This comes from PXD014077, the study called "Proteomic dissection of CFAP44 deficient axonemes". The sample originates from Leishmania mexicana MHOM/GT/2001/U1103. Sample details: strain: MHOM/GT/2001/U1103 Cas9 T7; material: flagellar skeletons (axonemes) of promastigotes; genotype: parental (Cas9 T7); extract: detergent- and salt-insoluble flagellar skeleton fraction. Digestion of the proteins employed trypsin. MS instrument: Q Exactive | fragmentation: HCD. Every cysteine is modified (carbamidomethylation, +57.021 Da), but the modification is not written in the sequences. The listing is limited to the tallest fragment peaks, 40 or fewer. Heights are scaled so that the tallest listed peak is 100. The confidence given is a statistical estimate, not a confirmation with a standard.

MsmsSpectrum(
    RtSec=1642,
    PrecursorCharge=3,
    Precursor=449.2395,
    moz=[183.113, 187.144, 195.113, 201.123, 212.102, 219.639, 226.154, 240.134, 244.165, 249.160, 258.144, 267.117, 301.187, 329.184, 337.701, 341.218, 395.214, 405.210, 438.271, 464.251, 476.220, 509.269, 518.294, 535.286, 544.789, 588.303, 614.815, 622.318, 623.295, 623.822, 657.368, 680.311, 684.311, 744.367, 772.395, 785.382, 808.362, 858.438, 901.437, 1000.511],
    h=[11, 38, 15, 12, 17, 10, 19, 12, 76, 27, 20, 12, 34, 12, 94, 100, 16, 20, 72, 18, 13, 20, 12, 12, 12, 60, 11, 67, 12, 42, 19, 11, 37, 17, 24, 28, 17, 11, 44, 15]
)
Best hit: VASAVEDLRTER
Confidence in the match: confident, 99%
PTMs: none
Molecular formula: C55H96N18O21
Monoisotopic mass: 1344.6997 Da
Error: -2.3 ppm
Matched intensity: 41%
Backbone bonds with an ion: 7 of 11
Precursor neutral mass: 1344.697 Da
Peak assignments:
m/z 240.134: b3-18
m/z 258.144: b3
m/z 301.187: a4
m/z 329.184: b4
m/z 337.701: y5^2
m/z 395.214: y6^2
m/z 405.210: y3
m/z 509.269: y8^2
m/z 544.789: y9^2
m/z 588.303: y10^2
m/z 614.815: y11-18^2
m/z 623.822: y11^2
m/z 657.368: y5-17
m/z 772.395: y6-17
m/z 901.437: y7-17
m/z 1000.511: y8-17